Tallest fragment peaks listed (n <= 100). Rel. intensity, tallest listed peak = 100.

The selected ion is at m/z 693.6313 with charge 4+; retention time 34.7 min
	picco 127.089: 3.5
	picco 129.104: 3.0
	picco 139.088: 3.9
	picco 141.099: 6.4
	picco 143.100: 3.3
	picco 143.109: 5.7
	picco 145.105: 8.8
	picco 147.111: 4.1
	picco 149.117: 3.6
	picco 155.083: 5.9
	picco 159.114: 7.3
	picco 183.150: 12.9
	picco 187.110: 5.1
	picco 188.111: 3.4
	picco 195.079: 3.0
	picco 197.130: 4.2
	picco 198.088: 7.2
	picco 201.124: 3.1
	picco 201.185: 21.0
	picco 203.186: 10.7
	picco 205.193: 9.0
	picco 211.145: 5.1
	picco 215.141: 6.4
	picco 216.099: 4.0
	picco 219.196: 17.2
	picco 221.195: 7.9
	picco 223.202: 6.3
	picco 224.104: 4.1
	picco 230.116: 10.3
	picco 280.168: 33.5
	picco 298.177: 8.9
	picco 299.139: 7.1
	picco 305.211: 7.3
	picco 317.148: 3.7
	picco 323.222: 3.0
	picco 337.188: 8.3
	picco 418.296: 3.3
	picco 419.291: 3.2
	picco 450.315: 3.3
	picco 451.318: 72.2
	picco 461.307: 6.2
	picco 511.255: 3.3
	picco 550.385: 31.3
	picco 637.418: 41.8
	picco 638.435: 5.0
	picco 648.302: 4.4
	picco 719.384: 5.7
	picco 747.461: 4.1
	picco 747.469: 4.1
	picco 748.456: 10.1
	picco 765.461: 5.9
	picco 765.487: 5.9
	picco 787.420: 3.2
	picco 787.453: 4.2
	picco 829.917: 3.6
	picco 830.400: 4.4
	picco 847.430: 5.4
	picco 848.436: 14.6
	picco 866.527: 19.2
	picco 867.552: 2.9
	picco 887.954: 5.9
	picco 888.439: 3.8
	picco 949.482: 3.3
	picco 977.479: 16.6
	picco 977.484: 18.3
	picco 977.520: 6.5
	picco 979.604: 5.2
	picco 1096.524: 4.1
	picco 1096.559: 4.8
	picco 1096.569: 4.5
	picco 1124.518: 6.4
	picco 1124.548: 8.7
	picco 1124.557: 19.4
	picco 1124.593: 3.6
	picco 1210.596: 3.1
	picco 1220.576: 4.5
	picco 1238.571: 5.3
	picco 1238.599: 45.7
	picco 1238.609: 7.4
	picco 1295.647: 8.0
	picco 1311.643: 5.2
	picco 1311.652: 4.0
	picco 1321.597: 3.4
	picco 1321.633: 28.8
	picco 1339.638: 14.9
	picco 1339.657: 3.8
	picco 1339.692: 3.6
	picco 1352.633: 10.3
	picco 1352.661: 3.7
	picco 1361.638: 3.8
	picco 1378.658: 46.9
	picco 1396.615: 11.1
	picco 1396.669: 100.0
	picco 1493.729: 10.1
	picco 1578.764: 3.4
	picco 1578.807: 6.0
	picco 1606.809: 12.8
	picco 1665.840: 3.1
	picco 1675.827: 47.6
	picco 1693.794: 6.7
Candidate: (itraq8)-REEEEFNTGPLSVLTQSVK(itraq8)
ID confidence: confident, 99%
Mods: an iTRAQ 8-plex tag on the N-terminus and an iTRAQ 8-plex tag on K19
Formula: C107[13C]14H199N31[15N]2O40
Precursor mass error: -0.1 ppm
Intensity explained: 66%
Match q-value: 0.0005
Protein: Small nuclear ribonucleoprotein Sm D2 (SNRPD2, A0ABI8AJU5)
Protein positions: 19-37
Neutral mass: 2770.496 Da
Order taken from the database: none
Ion assignments: 155.08 int(GP), 183.15 int(PL-CO), 197.13 int(LT-H2O), 198.09 int(NT-H2O), 201.12 int(LS), 211.15 int(PL), 215.14 int(LT), 216.10 int(NT), 230.12 int(TQ), 280.17 int(PLS-H2O), 298.18 int(PLS), 305.21 whole tag, 317.15 int(TQS), 451.32 y1, 461.31 b1, 550.39 y2, 637.42 y3, 747.47 y4-H2O, 748.46 y4-NH3, 765.49 y4, 847.43 b12^2, 848.44 b4, 866.53 y5, 887.95 b13-H2O^2, 888.44 b13-NH3^2, 977.48 b5, 979.60 y6, 1096.56 a6, 1124.55 b6, 1210.60 a7, 1220.58 b7-H2O, 1238.60 b7, 1311.65 a8, 1321.63 b8-H2O, 1339.64 b8, 1378.66 b9-H2O, 1396.67 b9, 1493.73 b10, 1578.81 a11, 1606.81 b11, 1675.83 b12-H2O

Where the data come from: This one is from Felis catus. Experimental condition: time: 7 days post-infection. Digestion of the proteins employed trypsin. Mass spectrometer used: TripleTOF 5600.